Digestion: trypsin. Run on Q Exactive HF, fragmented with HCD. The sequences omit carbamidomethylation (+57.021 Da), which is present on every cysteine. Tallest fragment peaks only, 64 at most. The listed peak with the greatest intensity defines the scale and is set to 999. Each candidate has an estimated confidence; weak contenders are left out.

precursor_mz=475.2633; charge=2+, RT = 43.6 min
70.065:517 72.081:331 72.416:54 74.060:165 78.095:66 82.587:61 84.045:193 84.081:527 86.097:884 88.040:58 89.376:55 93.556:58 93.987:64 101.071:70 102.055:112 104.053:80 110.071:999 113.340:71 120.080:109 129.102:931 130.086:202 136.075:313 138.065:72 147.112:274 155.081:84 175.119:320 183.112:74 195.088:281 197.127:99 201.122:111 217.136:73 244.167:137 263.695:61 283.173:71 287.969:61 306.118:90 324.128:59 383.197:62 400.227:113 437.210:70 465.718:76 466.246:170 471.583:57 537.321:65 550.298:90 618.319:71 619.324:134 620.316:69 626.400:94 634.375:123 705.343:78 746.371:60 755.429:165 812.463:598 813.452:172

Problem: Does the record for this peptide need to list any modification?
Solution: Modifications to report: none.

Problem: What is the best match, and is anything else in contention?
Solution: HGELLPQR [very high, 99%]

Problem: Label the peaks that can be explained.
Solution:
* 175.119 = y1
* 400.227 = y3
* 626.400 = y5
* 755.429 = y6
* 812.463 = y7
* 195.088 = b2
* 324.128 = b3
* 437.210 = b4
* 550.298 = b5
* 383.197 = y3-NH3
* 306.118 = b3-H2O
* 70.065 = imm. P
* 84.045 = imm. E-H2O
* 86.097 = imm. L/I
* 101.071 = imm. Q
* 102.055 = imm. E
* 110.071 = imm. H

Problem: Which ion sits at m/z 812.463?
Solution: m/z 812.463 represents y7, namely the last 7 residues (GELLPQR), charge 1+.